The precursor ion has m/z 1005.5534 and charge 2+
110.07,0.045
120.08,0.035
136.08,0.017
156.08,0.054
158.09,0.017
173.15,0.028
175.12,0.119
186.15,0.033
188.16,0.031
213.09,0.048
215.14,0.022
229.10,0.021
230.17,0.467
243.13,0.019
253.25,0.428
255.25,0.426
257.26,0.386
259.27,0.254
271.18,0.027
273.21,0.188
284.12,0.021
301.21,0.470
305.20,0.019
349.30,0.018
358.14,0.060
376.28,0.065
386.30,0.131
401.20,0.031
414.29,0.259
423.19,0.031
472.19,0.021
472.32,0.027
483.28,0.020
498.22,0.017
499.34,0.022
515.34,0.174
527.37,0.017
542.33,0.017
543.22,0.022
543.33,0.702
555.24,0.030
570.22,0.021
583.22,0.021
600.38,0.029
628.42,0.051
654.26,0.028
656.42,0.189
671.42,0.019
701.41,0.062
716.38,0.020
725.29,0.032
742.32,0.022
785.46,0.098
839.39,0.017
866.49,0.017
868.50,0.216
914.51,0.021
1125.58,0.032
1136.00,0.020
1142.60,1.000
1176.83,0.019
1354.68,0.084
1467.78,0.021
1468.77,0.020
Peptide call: [TMT6plex]-AIELPDPMENAGAALIR, probability 99%
Modified residues: a TMT 6/10/11-plex tag on the N-terminus
Molecular formula: C85[13C]4H149N22[15N]O27S
Error: +5.2 ppm
Share of listed intensity explained: 66%
Bond coverage: 11 of 16
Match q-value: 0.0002
Neutral mass: 2009.092 Da
Residues the ladder does not order: P5-D6, P7-M8, G12-A13, A14-I16
Matched peaks:
110.07,0.045 [none]
120.08,0.035 [none]
136.08,0.017 [none]
156.08,0.054 [none]
158.09,0.017 [y1-NH3]
173.15,0.028 [none]
175.12,0.119 [y1]
186.15,0.033 [none]
188.16,0.031 [none]
213.09,0.048 [int. PD]
215.14,0.022 [int. IE-CO]
229.10,0.021 [int. PM]
230.17,0.467 [cleaved tag]
243.13,0.019 [int. IE]
253.25,0.428 [none]
255.25,0.426 [none]
257.26,0.386 [none]
259.27,0.254 [none]
271.18,0.027 [y2-NH3]
273.21,0.188 [a1]
284.12,0.021 [none]
301.21,0.470 [b1]
305.20,0.019 [none]
349.30,0.018 [none]
358.14,0.060 [int. PME]
376.28,0.065 [none]
386.30,0.131 [a2]
401.20,0.031 [none]
414.29,0.259 [b2]
423.19,0.031 [none]
472.19,0.021 [int. PMEN]
472.32,0.027 [y4]
483.28,0.020 [none]
498.22,0.017 [none]
499.34,0.022 [none]
515.34,0.174 [a3]
527.37,0.017 [none]
542.33,0.017 [none]
543.22,0.022 [int. PMENA]
543.33,0.702 [b3]
555.24,0.030 [none]
570.22,0.021 [int. PDPME]
583.22,0.021 [none]
600.38,0.029 [y6]
628.42,0.051 [a4]
654.26,0.028 [none]
656.42,0.189 [b4]
671.42,0.019 [y7]
701.41,0.062 [none]
716.38,0.020 [none]
725.29,0.032 [none]
742.32,0.022 [none]
785.46,0.098 [y8]
839.39,0.017 [none]
866.49,0.017 [none]
868.50,0.216 [b6]
914.51,0.021 [y9]
1125.58,0.032 [y11-NH3]
1136.00,0.020 [none]
1142.60,1.000 [y11]
1176.83,0.019 [none]
1354.68,0.084 [y13]
1467.78,0.021 [none]
1468.77,0.020 [none]

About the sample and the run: Biological source: Lathyrus oleraceus subsp. oleraceus. Conditions of this sample: material: seed protein isolate. Proteolysis was carried out with trypsin. Instrument used: Q Exactive.